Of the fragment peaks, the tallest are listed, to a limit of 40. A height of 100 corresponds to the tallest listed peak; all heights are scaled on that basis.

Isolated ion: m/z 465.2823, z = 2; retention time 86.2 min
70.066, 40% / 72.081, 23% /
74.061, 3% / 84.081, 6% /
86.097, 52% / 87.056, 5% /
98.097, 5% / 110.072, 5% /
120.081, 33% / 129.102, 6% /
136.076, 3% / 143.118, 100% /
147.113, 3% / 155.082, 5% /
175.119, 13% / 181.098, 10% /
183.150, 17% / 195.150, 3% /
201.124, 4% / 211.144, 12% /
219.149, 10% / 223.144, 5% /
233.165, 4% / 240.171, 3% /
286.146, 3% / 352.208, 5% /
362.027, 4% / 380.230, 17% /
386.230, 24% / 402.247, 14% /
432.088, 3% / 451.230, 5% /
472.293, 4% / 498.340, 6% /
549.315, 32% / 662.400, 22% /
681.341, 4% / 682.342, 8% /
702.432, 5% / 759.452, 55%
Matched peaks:
70.066  Imm-P
86.097  Imm-L/I
120.081  Imm-F
143.118  a_1
175.119  y_1
183.150  PL-CO internal
211.144  PL internal
240.171  a_2
380.230  y_7^2
402.247  y_4
549.315  y_5
662.400  y_6
759.452  y_7
Possible identities: {"(cam)-LPLFGLGR": "strong, 90%"}
Modified residues: carbamidomethylation on the N-terminus | Chemical formula: C44H72N12O10 | Bond coverage: 5 of 7 | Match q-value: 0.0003 | Taxon: Homo sapiens

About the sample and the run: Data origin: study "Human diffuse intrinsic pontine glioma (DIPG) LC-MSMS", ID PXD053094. The sample material stems from Homo sapiens. Experimental condition: material: anti-Flag immunoprecipitate from whole-cell lysate; extract: Flag affinity pull-down, SDS-PAGE gel bands. The sample was digested using trypsin. Acquisition: HCD on Q Exactive HF.